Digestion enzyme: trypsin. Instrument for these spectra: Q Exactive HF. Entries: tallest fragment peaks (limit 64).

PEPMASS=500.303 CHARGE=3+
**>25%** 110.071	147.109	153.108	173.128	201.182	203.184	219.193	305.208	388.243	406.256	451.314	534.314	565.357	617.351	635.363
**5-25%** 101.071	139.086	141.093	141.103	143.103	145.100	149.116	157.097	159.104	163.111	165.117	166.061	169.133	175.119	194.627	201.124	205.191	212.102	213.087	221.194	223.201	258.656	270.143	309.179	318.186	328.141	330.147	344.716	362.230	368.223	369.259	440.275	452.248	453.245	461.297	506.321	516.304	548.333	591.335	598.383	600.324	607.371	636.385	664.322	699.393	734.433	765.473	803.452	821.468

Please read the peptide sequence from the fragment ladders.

Precursor: m/z 500.303; charge: 3+; neutral mass: 1497.887 Da.

The y ions, taken from the C-terminus, build up from water plus a proton (19.018):
y1 451.314: +432.296 = K(+304.21)
y2 565.357: +114.043 = N
y4 765.473: +200.116 = maybe L/I + S, or T + V; order not shown
Gap from the last y ion to MH+: 733.42 = a gap (residues unknown)

b series from the N-terminal end, starting value H+ (1.007):
b1 406.256: +405.249 = T with the terminal +304.21
b2 534.314: +128.058 = Q
b3 635.363: +101.049 = T
b4 734.433: +99.070 = V
b5 821.468: +87.035 = S
Remainder from the last b ion to MH+ minus water: 659.42 = a gap (residues unknown)

Joining the ladders at b 821.468 and y 565.357: 113.08 = L/I

Spectrum assigned to [iTRAQ8plex]-TQTVSINK[iTRAQ8plex] (calc. 1497.898 Da). Telling L from I takes more than these masses.

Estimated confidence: firm, 99%
Explained peaks: 565.357 y2 | 534.314 b2 | 617.351 b3-H2O | 451.314 y1 | 635.363 b3 | 406.256 b1 | 305.208 intact tag | 803.452 b5-H2O | 101.071 immonium Q | 765.473 y4 | 516.304 b2-H2O | 548.333 y2-NH3 | 506.321 a2 | 821.468 b5 | 607.371 a3 | 734.433 b4